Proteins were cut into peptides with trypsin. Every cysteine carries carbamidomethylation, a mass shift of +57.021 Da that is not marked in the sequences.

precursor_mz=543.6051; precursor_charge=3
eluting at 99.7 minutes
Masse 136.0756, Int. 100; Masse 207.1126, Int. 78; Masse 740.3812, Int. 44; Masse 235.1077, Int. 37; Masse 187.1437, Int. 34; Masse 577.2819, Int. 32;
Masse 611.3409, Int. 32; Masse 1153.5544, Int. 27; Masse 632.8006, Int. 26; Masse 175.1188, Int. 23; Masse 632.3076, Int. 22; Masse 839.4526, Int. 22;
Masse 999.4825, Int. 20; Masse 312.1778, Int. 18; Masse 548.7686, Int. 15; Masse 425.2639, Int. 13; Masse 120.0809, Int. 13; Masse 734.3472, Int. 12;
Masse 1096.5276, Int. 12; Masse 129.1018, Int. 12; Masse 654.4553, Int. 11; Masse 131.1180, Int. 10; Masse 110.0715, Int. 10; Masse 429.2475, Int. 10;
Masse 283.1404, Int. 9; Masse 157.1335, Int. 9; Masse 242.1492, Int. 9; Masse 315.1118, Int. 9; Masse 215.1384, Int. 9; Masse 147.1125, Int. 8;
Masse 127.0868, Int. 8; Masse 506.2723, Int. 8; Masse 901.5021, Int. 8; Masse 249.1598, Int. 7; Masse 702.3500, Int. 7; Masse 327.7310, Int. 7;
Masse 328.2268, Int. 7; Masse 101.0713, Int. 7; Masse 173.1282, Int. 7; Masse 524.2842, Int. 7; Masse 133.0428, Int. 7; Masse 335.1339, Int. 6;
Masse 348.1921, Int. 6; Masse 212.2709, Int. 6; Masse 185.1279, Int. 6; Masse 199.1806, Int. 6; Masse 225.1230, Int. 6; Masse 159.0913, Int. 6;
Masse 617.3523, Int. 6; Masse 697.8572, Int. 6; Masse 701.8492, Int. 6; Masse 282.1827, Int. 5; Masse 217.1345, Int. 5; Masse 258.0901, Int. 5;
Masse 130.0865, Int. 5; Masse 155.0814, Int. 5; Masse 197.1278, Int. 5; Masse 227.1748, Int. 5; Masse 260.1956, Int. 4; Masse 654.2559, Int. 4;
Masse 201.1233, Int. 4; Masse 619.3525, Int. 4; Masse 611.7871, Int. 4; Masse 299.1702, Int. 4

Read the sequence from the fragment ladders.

Given a precursor m/z of 543.6051 and a charge of 3+, the neutral mass equals 1627.793 Da.

From a start of water plus a proton (19.018), the y ions read from the C-terminal end:
y1 175.1188: +156.1010 = R
y2 312.1778: +137.0590 = H
y3 425.2639: +113.0861 = L/I
y4 611.3409: +186.0770 = W
y5 740.3812: +129.0403 = E
y6 839.4526: +99.0714 = V
y7 999.4825: +160.0299 = C(+57.02)
y8 1096.5276: +97.0451 = P
y9 1153.5544: +57.0268 = G
Spacing between the final y ion and MH+: 475.25 = an unassigned stretch

b ladder, read from the N-terminal end, beginning with a proton (1.007):
b2 235.1077: +234.1004 = a mass that would fit A + Y, or F + S, or H + P
b3 348.1921: +113.0844 = L/I

The complement of y 1153.5544 lies 128.06 from b 348.1921: Q

Partial sequence: [gap 234.1004]LQGPCVEWLHR. L stands for leucine or isoleucine, which have the same mass.

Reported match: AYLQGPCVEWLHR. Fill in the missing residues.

234.1004: AY, 234.100 by calculation
The whole peptide comes to 1627.793 Da, against 1627.793 measured.

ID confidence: near certain
Annotated peaks:
136.0756  imm. Y
207.1126  a2
740.3812  y5
235.1077  b2
577.2819  y9 2+
611.3409  y4
1153.5544  y9
632.8006  y10-NH3 2+
175.1188  y1
632.3076  y10-H2O 2+
839.4526  y6
999.4825  y7
312.1778  y2
548.7686  y8 2+
425.2639  y3
1096.5276  y8
110.0715  imm. H
283.1404  internal QGP
242.1492  internal LQ
315.1118  internal GPC
127.0868  internal GP-CO
101.0713  imm. Q
133.0428  imm. C(cam)
348.1921  b3
159.0913  imm. W
697.8572  y11 2+
258.0901  internal PC
155.0814  internal GP
299.1702  internal LQG